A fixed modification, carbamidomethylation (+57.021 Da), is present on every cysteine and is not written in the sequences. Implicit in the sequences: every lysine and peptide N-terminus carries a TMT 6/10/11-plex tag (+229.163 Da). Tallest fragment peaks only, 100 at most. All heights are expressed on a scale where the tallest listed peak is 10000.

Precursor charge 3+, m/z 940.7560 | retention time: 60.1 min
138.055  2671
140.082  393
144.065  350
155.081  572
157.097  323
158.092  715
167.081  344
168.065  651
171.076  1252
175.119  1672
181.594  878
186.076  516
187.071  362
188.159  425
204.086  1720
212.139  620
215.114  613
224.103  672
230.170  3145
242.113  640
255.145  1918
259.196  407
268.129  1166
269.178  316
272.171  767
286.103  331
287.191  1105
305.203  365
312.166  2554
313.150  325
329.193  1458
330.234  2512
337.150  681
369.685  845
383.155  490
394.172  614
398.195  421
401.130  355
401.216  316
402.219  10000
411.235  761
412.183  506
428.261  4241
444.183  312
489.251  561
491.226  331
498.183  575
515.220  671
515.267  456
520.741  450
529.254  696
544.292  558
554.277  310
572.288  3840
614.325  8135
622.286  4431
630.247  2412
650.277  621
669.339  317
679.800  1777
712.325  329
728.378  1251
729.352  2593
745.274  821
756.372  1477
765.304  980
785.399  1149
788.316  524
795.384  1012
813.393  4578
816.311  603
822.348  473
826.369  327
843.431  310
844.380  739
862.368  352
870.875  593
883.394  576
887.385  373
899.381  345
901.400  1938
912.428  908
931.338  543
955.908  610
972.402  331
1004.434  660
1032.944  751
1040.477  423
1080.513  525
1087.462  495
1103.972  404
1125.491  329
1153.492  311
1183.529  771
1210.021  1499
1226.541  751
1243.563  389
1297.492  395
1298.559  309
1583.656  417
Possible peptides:
* GDP[+15.9949]GPSGPP[+15.9949]GPP[+15.9949]GDDGERGDDGEVGPR	favoured, 75%
Measured neutral mass: 2819.246 Da
Labelled peaks: 155.081 (internal GP); 157.097 (internal VG); 158.092 (y1-NH3+); 171.076 (internal P[+15.9949]G); 175.119 (y1+); 187.071 (internal GE); 224.103 (internal GPS-H2O); 230.170 (tag ion); 242.113 (internal GPS); 255.145 (y2-NH3+); 259.196 (a1+); 268.129 (internal P[+15.9949]GP); 272.171 (y2+); 286.103 (internal DP[+15.9949]G); 287.191 (b1+); 312.166 (y3-NH3+); 329.193 (y3+); 383.155 (internal DP[+15.9949]GP); 401.130 (internal P[+15.9949]GDD); 402.219 (b2+); 411.235 (y4-NH3+); 412.183 (internal P[+15.9949]GPSG); 428.261 (y4+); 444.183 (internal RGDD); 498.183 (internal PP[+15.9949]GDD); 515.267 (b3+); 520.741 (y10-NH3++); 529.254 (y10++); 544.292 (a4+); 554.277 (b4-H2O+); 572.288 (b4+); 614.325 (y6+); 622.286 (y12++); 669.339 (b5+); 679.800 (y13++); 712.325 (y7-NH3+); 728.378 (a6+); 729.352 (y7+); 756.372 (b6+); 785.399 (a7+); 795.384 (b7-H2O+); 813.393 (b7+); 822.348 (y16++); 826.369 (y8-H2O+); 844.380 (y8+); 862.368 (y17-NH3++); 870.875 (y17++); 883.394 (y9-H2O+); 899.381 (y18++); 901.400 (y9+); 955.908 (y19++); 1004.434 (y20++); 1032.944 (y21++); 1040.477 (y10-NH3+); 1080.513 (b10+); 1103.972 (b21++); 1153.492 (y24++); 1210.021 (y25++); 1226.541 (y12-NH3+); 1243.563 (y12+)

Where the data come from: In terms of species, the sample is from Sus scrofa domesticus. Conditions of this sample: material: lung tissue; tmt mix: control and hydrogen sulfide inhalation lung samples; fraction: fraction 4. The peptides come from proteins digested with trypsin. Fragmentation was carried out by HCD, with Orbitrap Fusion Lumos as the instrument.